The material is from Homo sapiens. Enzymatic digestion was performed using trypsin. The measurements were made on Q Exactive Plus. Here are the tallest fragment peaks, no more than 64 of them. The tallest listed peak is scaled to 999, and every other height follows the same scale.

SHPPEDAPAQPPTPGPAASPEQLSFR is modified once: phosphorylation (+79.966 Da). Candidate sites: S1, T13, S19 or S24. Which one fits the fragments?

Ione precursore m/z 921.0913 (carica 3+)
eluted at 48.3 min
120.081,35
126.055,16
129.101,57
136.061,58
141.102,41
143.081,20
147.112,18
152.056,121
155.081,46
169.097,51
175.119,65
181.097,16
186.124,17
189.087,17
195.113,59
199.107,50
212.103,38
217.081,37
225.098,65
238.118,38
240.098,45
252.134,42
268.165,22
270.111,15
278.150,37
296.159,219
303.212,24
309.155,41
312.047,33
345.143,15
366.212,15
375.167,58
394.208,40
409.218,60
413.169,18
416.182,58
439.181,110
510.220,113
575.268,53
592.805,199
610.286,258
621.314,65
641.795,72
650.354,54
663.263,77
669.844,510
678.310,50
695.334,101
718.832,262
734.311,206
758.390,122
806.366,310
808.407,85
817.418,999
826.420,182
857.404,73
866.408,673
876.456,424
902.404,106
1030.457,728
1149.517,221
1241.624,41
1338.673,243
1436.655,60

It is S19, and not S24, that fits y3 at 409.218 and y7 at 876.456. The fragment evidence, y11^2 at 641.795, y13^2 at 718.832 and y13 at 1436.655, agrees with S19 but not with T13. The signal assigned to y13^2 at 718.832, y16^2 at 866.408 and b10 at 1030.457 is compatible with S19 and not with S1. The modification sits at S19, so the peptide is SHPPEDAPAQPPTPGPAAS[+79.9663]PEQLSFR.

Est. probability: 0.99
What each peak is:
| m/z | ion |
|---|---|
| 120.081 | F immonium |
| 141.102 | internal-AP-CO |
| 143.081 | internal-AA |
| 155.081 | internal-PG |
| 169.097 | internal-AP |
| 175.119 | y1 |
| 181.097 | internal-PT-H2O |
| 195.113 | internal-PP |
| 199.107 | internal-PT |
| 225.098 | b2 |
| 252.134 | internal-PGP |
| 278.150 | internal-PPT-H2O |
| 296.159 | internal-PPT |
| 394.208 | internal-PAQP |
| 409.218 | y3 |
| 413.169 | internal-PEDA |
| 416.182 | b8^2 |
| 439.181 | internal-PPED |
| 510.220 | internal-PPEDA |
| 592.805 | y11-H3PO4^2 |
| 621.314 | y12-H3PO4^2 |
| 641.795 | y11^2 |
| 669.844 | y13-H3PO4^2 |
| 718.832 | y13^2 |
| 734.311 | b7 |
| 817.418 | y16-H3PO4^2 |
| 857.404 | y16-H2O^2 |
| 866.408 | y16^2 |
| 876.456 | y7 |
| 902.404 | b9 |
| 1030.457 | b10 |
| 1241.624 | y12-H3PO4 |
| 1338.673 | y13-H3PO4 |
| 1436.655 | y13 |